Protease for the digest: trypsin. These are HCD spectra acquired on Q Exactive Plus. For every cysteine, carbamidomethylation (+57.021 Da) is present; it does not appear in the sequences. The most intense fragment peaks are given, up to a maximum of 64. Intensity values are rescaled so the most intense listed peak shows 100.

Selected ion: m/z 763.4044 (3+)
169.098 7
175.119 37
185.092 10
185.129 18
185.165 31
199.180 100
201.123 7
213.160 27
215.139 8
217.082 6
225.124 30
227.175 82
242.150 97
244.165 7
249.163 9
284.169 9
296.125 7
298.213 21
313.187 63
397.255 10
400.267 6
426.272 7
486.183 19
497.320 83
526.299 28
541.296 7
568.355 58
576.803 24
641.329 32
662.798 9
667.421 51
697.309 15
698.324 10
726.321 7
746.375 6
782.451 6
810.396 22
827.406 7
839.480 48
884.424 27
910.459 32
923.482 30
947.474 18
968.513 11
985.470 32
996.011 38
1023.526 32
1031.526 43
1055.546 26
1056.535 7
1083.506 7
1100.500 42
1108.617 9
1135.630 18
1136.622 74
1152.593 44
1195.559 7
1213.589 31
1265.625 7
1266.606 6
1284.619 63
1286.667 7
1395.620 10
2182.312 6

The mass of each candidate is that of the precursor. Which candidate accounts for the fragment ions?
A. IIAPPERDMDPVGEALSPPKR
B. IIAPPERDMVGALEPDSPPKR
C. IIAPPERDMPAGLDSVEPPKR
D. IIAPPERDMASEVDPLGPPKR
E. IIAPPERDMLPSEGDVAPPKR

Option E. Matched b and y fragment ions: 10 for A, 10 for B, 10 for C, 11 for D and 19 for E.

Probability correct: 99%
Interpreted peaks:
175.12	y1 +R
400.27	y3 +PK
497.32	y4 +P
249.16	y4++
568.36	y5 +A
667.42	y6 +V
782.45	y7 +D
839.48	y8 +G
968.51	y9 +E
1055.55	y10 +S
1152.59	y11 +P
576.80	y11++
947.47	y17++
996.01	y18++ +P
1031.53	y19++ +A
227.18	b2 +II
298.21	b3 +A
1023.53	b9
1136.62	b10 +L
199.18	a2
1108.62	a10
169.10	int(AP)
185.09	int(PS)
185.13	int(IA)
217.08	int(SE)
486.18	int(PSEGD)
726.32	int(PPERDM)